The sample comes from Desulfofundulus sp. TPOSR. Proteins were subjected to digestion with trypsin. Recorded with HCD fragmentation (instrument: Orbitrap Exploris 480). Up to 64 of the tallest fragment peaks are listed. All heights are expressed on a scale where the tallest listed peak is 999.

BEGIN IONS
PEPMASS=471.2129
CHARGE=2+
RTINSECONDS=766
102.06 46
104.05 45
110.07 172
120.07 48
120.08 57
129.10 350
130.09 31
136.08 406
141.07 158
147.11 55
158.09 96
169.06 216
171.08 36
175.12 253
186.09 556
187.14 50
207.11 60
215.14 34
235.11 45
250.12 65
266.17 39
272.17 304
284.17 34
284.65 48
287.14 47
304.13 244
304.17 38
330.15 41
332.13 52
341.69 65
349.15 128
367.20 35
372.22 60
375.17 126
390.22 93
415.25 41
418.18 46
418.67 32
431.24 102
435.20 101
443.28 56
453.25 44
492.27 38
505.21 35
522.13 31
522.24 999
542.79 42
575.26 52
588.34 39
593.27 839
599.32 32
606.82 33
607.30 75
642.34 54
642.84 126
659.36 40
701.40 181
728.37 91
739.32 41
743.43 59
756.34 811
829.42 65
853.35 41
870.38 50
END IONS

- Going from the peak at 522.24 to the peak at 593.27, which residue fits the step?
  The two peaks differ by 71.03; this matches alanine (A), residue mass 71.04.

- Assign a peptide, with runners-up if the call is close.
  1. ANYASMER, 0.99

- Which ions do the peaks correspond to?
  175.12 y1, 435.20 y3, 522.24 y4, 593.27 y5, 756.34 y6, 870.38 y7, 186.09 b2, 349.15 b3, 287.14 y2-NH3, 418.18 y3-NH3, 505.21 y4-NH3, 575.26 y5-H2O, 739.32 y6-NH3, 853.35 y7-NH3, 169.06 b2-NH3, 332.13 b3-NH3, 158.09 a2, 207.11 internal YA-CO, 235.11 internal YA, 102.06 imm. E, 104.05 imm. M, 136.08 imm. Y

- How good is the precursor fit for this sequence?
  That is an error of +4.2 ppm, since the calculated m/z is 471.2109.

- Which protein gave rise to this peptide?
  Putative pyruvate, phosphate dikinase regulatory protein (SAMN02745219_00018, A0A1M6A5T5, Desulfofundulus thermosubterraneus), residues 237 to 244.

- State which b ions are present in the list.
  b2 and b3.